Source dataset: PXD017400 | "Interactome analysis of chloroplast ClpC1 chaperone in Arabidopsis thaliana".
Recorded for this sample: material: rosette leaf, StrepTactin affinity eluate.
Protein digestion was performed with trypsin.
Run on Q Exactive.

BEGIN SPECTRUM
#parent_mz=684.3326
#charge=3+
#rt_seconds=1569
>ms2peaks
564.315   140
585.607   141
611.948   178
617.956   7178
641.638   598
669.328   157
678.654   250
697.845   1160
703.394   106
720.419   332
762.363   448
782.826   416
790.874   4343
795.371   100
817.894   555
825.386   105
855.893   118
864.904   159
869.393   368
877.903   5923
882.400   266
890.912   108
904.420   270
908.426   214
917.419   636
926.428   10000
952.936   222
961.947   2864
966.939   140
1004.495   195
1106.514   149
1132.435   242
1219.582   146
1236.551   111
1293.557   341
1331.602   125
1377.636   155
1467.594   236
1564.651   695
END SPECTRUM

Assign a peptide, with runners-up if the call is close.
* KAPC[Propionamide]GEGTNTWDRFELR 0.90

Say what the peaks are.
y4: 564.315
y14^3: 585.607
y15^3: 617.956
y10^2: 669.328
p-NH3^3: 678.654
y11^2: 697.845
y5-NH3: 703.394
y5: 720.419
y12^2: 762.363
y13^2: 790.874
y14-NH3^2: 869.393
y14^2: 877.903
b15^2: 882.400
y15-H2O^2: 917.419
y15^2: 926.428
y16-H2O^2: 952.936
y16^2: 961.947
y7-NH3: 1004.495
y9-NH3: 1219.582